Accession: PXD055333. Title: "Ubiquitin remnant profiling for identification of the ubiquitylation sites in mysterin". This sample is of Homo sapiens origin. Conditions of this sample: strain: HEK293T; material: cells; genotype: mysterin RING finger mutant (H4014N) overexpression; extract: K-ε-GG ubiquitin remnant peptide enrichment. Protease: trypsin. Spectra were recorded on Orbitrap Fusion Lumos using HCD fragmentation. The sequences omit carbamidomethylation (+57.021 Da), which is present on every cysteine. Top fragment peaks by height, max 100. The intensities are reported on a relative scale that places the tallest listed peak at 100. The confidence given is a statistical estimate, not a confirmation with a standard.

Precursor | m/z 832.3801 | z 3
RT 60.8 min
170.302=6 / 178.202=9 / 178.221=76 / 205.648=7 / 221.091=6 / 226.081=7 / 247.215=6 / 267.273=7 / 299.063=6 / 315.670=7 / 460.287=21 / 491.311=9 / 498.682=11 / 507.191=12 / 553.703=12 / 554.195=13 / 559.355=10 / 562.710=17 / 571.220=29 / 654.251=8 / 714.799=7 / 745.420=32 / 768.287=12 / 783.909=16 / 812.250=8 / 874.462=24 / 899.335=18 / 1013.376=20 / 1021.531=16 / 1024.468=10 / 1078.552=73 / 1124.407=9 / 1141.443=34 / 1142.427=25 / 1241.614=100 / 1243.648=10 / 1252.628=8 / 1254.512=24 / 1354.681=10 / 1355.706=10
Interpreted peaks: 460.287 [y3]; 559.355 [y4]; 745.420 [y6]; 874.462 [y7]; 1021.531 [y8]; 1078.552 [y9]; 1241.614 [y10]; 654.251 [b6]; 768.287 [b7]; 899.335 [b8]; 1013.376 [b9]; 507.191 [b9^2+]; 1141.443 [b10]; 571.220 [b10^2+]; 1254.512 [b11]; 498.682 [b9-NH3^2+]; 1124.407 [b10-NH3]; 562.710 [b10-NH3^2+]; 221.091 [int(YG)]
Possible identities: {"GNHETDNMNQIYGFEGEVK(gg)AK": 0.98}
Monoisotopic mass: 2494.1183 Da
Cleavages seen: 12 of 20
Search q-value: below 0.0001
Organism: Homo sapiens
Neutral mass: 2494.118 Da